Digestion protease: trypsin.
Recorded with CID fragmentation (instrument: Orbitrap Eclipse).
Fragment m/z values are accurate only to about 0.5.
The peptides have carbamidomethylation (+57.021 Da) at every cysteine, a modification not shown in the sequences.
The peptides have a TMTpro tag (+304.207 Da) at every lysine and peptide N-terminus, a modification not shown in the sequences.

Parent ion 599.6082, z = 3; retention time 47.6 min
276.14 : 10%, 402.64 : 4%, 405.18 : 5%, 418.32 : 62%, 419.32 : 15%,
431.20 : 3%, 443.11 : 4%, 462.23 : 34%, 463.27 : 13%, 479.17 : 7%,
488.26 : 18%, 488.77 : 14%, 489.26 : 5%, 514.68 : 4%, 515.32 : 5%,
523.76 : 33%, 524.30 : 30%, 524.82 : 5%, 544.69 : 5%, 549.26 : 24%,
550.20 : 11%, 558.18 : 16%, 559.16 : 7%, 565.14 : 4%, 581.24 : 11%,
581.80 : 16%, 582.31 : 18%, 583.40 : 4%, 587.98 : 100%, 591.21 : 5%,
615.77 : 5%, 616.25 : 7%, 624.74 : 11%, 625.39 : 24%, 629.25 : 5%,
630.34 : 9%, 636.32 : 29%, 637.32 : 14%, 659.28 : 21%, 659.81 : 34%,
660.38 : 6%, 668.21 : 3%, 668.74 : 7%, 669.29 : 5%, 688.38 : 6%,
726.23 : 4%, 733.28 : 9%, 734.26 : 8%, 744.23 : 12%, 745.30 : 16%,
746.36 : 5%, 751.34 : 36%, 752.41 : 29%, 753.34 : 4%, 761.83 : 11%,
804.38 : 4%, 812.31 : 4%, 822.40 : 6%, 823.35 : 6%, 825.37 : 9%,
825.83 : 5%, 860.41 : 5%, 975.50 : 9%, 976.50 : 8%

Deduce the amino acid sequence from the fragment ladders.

The precursor is at m/z 599.6082, its charge is 3+, and its neutral mass is 1795.803 Da.

Starting from water plus a proton (19.018), the y series reads from the C-terminus:
y2 276.14: +257.12 = a mass that would fit A + W, or C(+57.02) + P, or E + Q, or R + T
y3 405.18: +129.04 = E
y4 462.23: +57.05 = G
y5 549.26: +87.03 = S
y6 636.32: +87.06 = S
y7 751.34: +115.02 = D
y8 822.40: +71.06 = A
Difference between MH+ and the last y ion: 974.41 = a gap that this step does not resolve

b series, N-terminal residue first, counted from a proton (1.007):
b1 418.32: +417.31 = L/I with the terminal +304.21
b2 515.32: +97.00 = P
b3 630.34: +115.02 = D
b4 745.30: +114.96 = D
b5 860.41: +115.11 = D
b6 975.50: +115.09 = D

Reading, N- to C-terminus: LPDDDDADSSGE<gap 257.12> (unresolved stretches are given as masses). L = Leu or Ile.

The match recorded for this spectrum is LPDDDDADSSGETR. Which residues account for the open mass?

257.12 Da is TR, whose residues add up to 257.149.
The peptide's calculated mass is 1795.803 Da.

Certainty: very strong
Assignments: 276.14: y_2; 405.18: y_3; 462.23: y_4; 549.26: y_5; 636.32: y_6; 751.34: y_7; 822.40: y_8; 418.32: b_1; 515.32: b_2; 630.34: b_3; 745.30: b_4; 860.41: b_5; 975.50: b_6; 488.26: b_6++; 523.76: b_7++; 581.24: b_8++; 624.74: b_9++; 733.28: y_7-H2O; 804.38: y_8-H2O; 659.28: b_10-H2O++; 419.32: b_1 iso1; 463.27: y_4 iso1; 550.20: y_5 iso1; 637.32: y_6 iso1; 746.36: b_4 iso1